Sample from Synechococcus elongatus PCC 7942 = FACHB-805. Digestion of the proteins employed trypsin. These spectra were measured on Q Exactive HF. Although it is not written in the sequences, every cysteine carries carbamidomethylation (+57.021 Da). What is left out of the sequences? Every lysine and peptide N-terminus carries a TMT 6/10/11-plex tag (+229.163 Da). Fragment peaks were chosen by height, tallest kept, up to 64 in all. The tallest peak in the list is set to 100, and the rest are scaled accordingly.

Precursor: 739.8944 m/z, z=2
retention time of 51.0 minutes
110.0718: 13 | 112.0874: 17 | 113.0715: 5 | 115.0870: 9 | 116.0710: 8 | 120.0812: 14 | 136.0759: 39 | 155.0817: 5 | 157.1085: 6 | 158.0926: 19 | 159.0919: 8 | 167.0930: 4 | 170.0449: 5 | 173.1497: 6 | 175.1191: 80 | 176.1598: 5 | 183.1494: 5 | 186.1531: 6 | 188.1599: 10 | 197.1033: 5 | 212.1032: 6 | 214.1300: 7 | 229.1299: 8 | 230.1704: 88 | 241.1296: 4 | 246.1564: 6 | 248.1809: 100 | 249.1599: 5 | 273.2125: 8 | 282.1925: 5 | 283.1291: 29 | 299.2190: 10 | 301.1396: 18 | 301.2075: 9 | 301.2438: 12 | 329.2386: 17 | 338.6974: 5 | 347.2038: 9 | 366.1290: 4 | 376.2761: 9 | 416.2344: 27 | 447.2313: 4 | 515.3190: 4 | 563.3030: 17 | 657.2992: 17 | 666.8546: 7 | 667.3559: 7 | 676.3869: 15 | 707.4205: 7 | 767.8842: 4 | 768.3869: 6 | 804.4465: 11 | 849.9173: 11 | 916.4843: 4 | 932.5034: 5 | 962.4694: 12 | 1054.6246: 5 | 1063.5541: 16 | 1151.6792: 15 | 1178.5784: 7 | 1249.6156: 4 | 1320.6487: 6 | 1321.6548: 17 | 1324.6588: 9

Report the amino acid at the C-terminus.
Residue: arginine (R).

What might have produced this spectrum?
- ADFLQQAETAR (0.99)

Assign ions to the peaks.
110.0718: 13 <?> | 112.0874: 17 <immonium R-NH3> | 113.0715: 5 <?> | 115.0870: 9 <?> | 116.0710: 8 <?> | 120.0812: 14 <immonium F> | 136.0759: 39 <?> | 155.0817: 5 <?> | 157.1085: 6 <y1-H2O> | 158.0926: 19 <y1-NH3> | 159.0919: 8 <?> | 167.0930: 4 <?> | 170.0449: 5 <?> | 173.1497: 6 <?> | 175.1191: 80 <y1> | 176.1598: 5 <?> | 183.1494: 5 <?> | 186.1531: 6 <?> | 188.1599: 10 <?> | 197.1033: 5 <?> | 212.1032: 6 <?> | 214.1300: 7 <?> | 229.1299: 8 <y2-NH3> | 230.1704: 88 <intact tag> | 241.1296: 4 <?> | 246.1564: 6 <y2> | 248.1809: 100 <?> | 249.1599: 5 <?> | 273.2125: 8 <a1> | 282.1925: 5 <?> | 283.1291: 29 <?> | 299.2190: 10 <?> | 301.1396: 18 <?> | 301.2075: 9 <b1> | 301.2438: 12 <?> | 329.2386: 17 <?> | 338.6974: 5 <?> | 347.2038: 9 <y3> | 366.1290: 4 <?> | 376.2761: 9 <?> | 416.2344: 27 <b2> | 447.2313: 4 <?> | 515.3190: 4 <?> | 563.3030: 17 <b3> | 657.2992: 17 <?> | 666.8546: 7 <?> | 667.3559: 7 <?> | 676.3869: 15 <b4> | 707.4205: 7 <?> | 767.8842: 4 <?> | 768.3869: 6 <?> | 804.4465: 11 <b5> | 849.9173: 11 <?> | 916.4843: 4 <y8> | 932.5034: 5 <b6> | 962.4694: 12 <?> | 1054.6246: 5 <?> | 1063.5541: 16 <y9> | 1151.6792: 15 <?> | 1178.5784: 7 <y10> | 1249.6156: 4 <?> | 1320.6487: 6 <?> | 1321.6548: 17 <?> | 1324.6588: 9 <?>